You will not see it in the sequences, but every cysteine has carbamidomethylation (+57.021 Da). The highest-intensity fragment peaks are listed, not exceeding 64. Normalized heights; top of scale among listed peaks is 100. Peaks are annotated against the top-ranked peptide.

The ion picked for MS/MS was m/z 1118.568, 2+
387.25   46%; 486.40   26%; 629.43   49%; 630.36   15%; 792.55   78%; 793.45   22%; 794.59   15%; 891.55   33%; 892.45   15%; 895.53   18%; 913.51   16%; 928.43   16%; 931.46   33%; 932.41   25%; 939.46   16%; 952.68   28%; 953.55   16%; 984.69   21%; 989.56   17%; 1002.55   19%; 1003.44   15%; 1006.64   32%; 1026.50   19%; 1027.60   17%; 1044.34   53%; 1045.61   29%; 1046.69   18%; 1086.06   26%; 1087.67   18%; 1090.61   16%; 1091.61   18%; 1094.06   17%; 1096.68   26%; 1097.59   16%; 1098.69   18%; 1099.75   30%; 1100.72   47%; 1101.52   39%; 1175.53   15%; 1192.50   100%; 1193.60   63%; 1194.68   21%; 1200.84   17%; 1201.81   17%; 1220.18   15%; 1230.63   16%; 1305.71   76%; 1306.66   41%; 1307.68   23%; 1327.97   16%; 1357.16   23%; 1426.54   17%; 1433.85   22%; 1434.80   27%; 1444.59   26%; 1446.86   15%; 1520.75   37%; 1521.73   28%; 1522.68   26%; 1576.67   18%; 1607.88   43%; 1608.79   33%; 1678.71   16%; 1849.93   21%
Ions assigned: 387.25 y3 +VLR, 486.40 y4 +V, 792.55 y6 +YE(+14.02), 891.55 y7 +V, 1006.64 y8 +D, 1192.50 y10 +AD, 1305.71 y11 +L, 1433.85 y12 +Q, 1520.75 y13 +S, 1607.88 y14 +S, 1678.71 y15 +A, 931.46 b9, 1044.34 b10 +L, 1230.63 b12 +AD, 1444.59 b14 +DV, 1849.93 b17 +YE(+14.02)V, 989.56 y8-NH3, 1175.53 y10-NH3, 913.51 b9-H2O, 1026.50 b10-H2O, 1098.69 b11-NH3, 1426.54 b14-H2O, 629.43 y5 or b6, 793.45 y6 iso1, 892.45 y7 iso1, 932.41 b9 iso1, 1193.60 y10 iso1, 1306.66 y11 iso1, 1521.73 y13 iso1, 1608.79 y14 iso1
Likeliest peptide: LDLDTASSQLADDVYE(+14.02)VVLR 0.90
PTMs: methylation on E16
Molecular formula: C97H158N24O36
Calculated monoisotopic mass: 2235.1271 Da
Bond coverage: 11 of 19
Neutral mass: 2235.121 Da
Residues the ladder does not order: L1-T5, A11-D12, Y15-E16, V18-R20

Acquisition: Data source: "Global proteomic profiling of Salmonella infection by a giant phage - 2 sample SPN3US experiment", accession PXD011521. Enzyme used for proteolysis: trypsin. What were the spectra measured on? LTQ Orbitrap Velos. The fragment scans are low resolution (about ±0.5 m/z).